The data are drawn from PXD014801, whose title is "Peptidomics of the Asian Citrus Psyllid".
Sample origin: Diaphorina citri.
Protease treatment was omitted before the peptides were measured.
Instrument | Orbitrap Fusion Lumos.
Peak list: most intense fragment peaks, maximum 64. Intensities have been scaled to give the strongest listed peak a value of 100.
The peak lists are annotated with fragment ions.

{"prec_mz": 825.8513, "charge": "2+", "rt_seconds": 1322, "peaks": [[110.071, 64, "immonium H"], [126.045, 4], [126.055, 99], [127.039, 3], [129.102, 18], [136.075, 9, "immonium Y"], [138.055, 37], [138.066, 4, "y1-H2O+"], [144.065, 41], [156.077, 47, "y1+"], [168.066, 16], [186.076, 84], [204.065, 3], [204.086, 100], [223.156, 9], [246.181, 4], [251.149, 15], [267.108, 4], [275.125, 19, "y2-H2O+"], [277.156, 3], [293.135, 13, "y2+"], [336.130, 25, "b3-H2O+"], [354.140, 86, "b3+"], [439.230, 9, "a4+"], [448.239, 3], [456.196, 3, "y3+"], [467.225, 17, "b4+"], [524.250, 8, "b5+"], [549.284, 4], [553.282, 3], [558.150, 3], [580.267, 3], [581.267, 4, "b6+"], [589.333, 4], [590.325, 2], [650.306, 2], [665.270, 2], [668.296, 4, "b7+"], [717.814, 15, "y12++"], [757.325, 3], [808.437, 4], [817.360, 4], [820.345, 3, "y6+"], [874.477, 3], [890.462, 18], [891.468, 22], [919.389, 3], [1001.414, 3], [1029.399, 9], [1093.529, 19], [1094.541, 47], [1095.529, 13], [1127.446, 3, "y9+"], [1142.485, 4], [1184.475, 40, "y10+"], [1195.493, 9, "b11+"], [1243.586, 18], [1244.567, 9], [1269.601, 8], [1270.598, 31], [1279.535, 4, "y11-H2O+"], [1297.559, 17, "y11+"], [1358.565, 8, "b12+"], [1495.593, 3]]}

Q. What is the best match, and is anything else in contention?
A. SEHLGGSYSYNYHH [99%]